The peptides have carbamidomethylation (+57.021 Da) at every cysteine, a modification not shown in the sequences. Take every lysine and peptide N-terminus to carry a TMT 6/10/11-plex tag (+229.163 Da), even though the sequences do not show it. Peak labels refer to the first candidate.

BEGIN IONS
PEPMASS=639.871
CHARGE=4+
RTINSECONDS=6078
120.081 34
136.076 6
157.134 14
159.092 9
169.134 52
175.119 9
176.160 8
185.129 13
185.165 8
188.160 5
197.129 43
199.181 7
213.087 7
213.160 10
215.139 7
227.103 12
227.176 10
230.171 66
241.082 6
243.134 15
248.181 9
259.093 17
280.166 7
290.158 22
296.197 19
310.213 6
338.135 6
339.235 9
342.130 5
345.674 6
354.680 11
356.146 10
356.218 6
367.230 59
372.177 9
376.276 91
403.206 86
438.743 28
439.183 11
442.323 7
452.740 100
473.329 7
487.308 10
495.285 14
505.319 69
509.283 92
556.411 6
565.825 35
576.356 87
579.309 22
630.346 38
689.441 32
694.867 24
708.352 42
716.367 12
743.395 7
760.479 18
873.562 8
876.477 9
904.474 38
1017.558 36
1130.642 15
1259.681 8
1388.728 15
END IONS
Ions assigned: y1 +K = 376.276, y2 +E = 505.319, y3 +A = 576.356, y4 +L = 689.441, y5 +A = 760.479, y6 +L = 873.562, b1 +H = 367.230, b3 +PD = 579.309, b3 2+ = 290.158, b4 +E = 708.352, b4 2+ = 354.680, b5 2+ +P = 403.206, b6 +V = 904.474, b6 2+ = 452.740, b7 +L = 1017.558, b7 2+ = 509.283, b8 +L = 1130.642, b8 2+ = 565.825, b9 +E = 1259.681, b9 2+ = 630.346, b10 +E = 1388.728, b10 2+ = 694.867, b11 2+ +P = 743.395, y2-H2O = 487.308, y3-NH3 2+ = 280.166, b4-H2O 2+ = 345.674, a1 = 339.235, a6 = 876.477, int. LA-CO = 157.134, int. PV-CO = 169.134, int. LA = 185.129, int. VL-CO = 185.165, int. PV = 197.129, int. LL-CO = 199.181, int. PD = 213.087, int. VL = 213.160, int. LE-CO = 215.139, int. EP = 227.103, int. LL = 227.176, int. EE-H2O = 241.082, int. LE = 243.134, int. EE = 259.093, int. PVV = 296.197, int. PVL = 310.213, int. EEP-H2O = 338.135, int. PDE = 342.130, int. EEP = 356.146, int. LLE = 356.218, int. LEE = 372.177, int. PDEP = 439.183, cleaved tag = 230.171
Best candidate: HPDEPVLLEEPVVLALAEK
Assignment confidence: 0.99
Calculated mass: 2555.4616 Da
Intensity explained: 90%
Cleavages seen: 16 of 18
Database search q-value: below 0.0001
Protein match: Aldo-keto reductase family 1 member A1 (Akr1a1, Q9JII6)
Protein's organism: Mus musculus
Order taken from the database: P2-D3

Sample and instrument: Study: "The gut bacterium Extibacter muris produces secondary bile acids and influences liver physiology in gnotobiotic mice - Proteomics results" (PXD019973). The sample analysed here came from Mus musculus. Mice were colonized from birth with the minimal microbiota Oligo-MM with or without Extibacter muris and fed a low-fat or high-fat diet for eight weeks. Liver proteomes were measured by TMT-labelled untargeted proteomics to assess the effect of E. muris colonization. Conditions of this sample: material: liver. Enzymatic digestion was performed using trypsin. Analysis was carried out on Q Exactive HF.